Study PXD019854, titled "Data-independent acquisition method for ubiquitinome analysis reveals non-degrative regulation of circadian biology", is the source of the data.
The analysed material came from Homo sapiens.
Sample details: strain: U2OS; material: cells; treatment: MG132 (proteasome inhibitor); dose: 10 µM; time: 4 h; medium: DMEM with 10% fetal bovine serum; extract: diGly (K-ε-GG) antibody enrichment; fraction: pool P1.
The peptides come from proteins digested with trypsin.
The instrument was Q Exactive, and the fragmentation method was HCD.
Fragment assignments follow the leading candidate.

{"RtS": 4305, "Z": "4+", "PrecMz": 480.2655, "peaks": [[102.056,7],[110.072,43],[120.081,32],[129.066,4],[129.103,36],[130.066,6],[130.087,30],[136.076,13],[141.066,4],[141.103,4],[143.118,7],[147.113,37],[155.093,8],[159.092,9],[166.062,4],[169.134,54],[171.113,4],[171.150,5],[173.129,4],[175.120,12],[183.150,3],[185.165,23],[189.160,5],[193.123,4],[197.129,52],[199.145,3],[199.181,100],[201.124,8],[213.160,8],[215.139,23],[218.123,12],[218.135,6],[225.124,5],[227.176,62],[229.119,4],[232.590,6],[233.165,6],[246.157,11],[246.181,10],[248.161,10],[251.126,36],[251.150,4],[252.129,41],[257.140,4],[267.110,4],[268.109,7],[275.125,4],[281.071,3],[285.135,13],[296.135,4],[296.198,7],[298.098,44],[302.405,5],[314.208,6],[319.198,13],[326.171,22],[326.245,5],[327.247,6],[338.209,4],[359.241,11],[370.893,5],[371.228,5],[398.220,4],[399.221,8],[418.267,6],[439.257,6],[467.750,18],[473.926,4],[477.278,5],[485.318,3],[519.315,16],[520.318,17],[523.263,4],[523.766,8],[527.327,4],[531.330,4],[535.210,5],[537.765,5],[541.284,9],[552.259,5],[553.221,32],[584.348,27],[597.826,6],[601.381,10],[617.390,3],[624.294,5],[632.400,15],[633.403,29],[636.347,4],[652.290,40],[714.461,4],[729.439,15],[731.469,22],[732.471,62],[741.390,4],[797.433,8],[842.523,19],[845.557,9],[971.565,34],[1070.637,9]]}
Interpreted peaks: y1 +R (175.12); y2 +A (246.16); y3 +L (359.24); y4 +K[+114.0429] (601.38); y5 +Q (729.44); y6 +L (842.52); y7 +E (971.57); y8 +V (1070.64); y9^2+ +P (584.35); b2 +HC[+57.0215] (298.10); b5 +PSA (553.22); b6 +V (652.29); y7-H2O^2+ (477.28); b4-H2O^2+ (232.59); b5-H2O (535.21); b5-H2O^2+ (268.11); a6 (624.29); VVP internal (296.20); PVE internal (326.17); PVEL internal (439.26); imm E (102.06); imm H (110.07)
Putative peptide: HC[+57.0215]PSAVVPVELQK[+114.0429]LAR
Estimated probability: 0.99
Alternatives: none
Modified residues: carbamidomethylation on C2 and a diglycine remnant of ubiquitin on K13; Formula: C83H140N26O24S; Bonds covered: 12 of 15; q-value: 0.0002; Source protein: Constitutive coactivator of PPAR-gamma-like protein 1 (FAM120A, Q9NZB2); Order not fixed by the main ion series: H1-C2, P3-A5
Another precursor seems to contribute: LLVITVATK/2 at m/z 479.32, with y1 (147.11); b2 (227.18); y2 (248.16); y3 (319.20); b3 (326.25); y4 (418.27); y5 (519.32); y6 (632.40); y7 (731.47)